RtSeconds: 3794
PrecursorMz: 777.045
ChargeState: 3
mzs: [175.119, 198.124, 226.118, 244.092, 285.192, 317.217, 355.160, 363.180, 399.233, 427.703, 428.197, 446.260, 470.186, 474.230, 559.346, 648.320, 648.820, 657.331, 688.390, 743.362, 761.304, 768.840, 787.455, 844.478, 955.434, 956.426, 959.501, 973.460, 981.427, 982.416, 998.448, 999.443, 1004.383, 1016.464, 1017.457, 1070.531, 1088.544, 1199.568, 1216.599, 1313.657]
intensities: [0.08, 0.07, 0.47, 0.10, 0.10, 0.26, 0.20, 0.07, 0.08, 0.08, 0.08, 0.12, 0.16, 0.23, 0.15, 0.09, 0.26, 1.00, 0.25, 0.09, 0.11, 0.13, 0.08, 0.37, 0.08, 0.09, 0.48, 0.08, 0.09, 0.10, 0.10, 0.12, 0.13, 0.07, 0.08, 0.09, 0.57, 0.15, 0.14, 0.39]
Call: (+43.01)-IKNENTEGSPQEDGVELEGLK
Reliability: 0.99
Modifications: carbamylation on the N-terminus | Cleavages seen: 13 of 20 | Protein match: DNA topoisomerase 2-alpha (TOP2A, P11388) | Location: 1239-1259 | Species: Homo sapiens | Neutral mass: 2328.113 Da
Assigned peaks:
m/z 198.12: int(PQ-CO)
m/z 226.12: int(PQ)
m/z 244.09: int(NE)
m/z 285.19: b2
m/z 317.22: y3
m/z 355.16: int(PQE)
m/z 363.18: b6-H2O 2+
m/z 399.23: b3
m/z 427.70: b7-H2O 2+
m/z 428.20: b7-NH3 2+
m/z 446.26: y4
m/z 470.19: int(PQED)
m/z 559.35: y5
m/z 648.32: y12-H2O 2+
m/z 648.82: y12-NH3 2+
m/z 657.33: y12 2+
m/z 688.39: y6
m/z 743.36: b6
m/z 787.46: y7
m/z 844.48: y8
m/z 959.50: y9
m/z 998.45: b9-H2O
m/z 999.44: b9-NH3
m/z 1016.46: b9
m/z 1070.53: y10-H2O
m/z 1088.54: y10
m/z 1199.57: y11-NH3
m/z 1216.60: y11
m/z 1313.66: y12

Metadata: The sample material stems from Homo sapiens. Conditions of this sample: strain: LoVo. The protease used was trypsin. Precursor fragmentation: HCD.